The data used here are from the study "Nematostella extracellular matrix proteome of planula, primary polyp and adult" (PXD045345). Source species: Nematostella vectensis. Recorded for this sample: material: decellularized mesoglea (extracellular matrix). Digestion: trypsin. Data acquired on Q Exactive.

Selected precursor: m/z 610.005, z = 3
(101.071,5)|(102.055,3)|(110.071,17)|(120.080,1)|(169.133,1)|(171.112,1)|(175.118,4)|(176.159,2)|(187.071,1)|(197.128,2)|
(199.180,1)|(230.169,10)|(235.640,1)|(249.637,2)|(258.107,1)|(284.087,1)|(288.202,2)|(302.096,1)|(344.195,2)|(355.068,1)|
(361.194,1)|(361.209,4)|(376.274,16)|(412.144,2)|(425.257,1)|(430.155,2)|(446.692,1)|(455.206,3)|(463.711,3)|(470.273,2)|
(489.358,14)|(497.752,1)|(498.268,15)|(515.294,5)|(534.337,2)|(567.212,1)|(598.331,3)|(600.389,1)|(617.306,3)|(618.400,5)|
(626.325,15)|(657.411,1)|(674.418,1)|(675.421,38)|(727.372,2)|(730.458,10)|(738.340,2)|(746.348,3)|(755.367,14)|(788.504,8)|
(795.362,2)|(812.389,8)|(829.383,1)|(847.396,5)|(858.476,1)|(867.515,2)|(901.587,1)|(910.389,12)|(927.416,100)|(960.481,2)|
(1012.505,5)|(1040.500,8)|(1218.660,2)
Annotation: 101.071: imm Q, 102.055: imm E, 110.071: imm H, 171.112: IG internal, 187.071: EG internal, 230.169: whole tag, 249.637: b2²⁺, 258.107: QE internal, 284.087: EGD-H2O internal, 302.096: EGD internal, 361.209: b1, 376.274: y1, 430.155: QEGD internal, 455.206: b6-H2O²⁺, 470.273: a2, 489.358: y2, 498.268: b2, 598.331: a3, 600.389: y3-H2O, 618.400: y3, 626.325: b3, 657.411: y4-H2O, 675.421: y4, 727.372: a4, 738.340: b4-NH3, 755.367: b4, 788.504: y5, 795.362: b5-NH3, 812.389: b5, 901.587: y6, 910.389: b6-NH3, 927.416: b6, 1012.505: a7, 1040.500: b7
Candidate peptides:
1) [+229.1629]-MHQEGDLIGELK[+229.1629]: 0.99
Elemental formula: C74[13C]8H136N18[15N]2O24S
Calculated mass: 1826.9966 Da
Protein match: Glutaredoxin-related protein 5, mitochondrial (NEMVEDRAFT_v1g131043, A7STF1)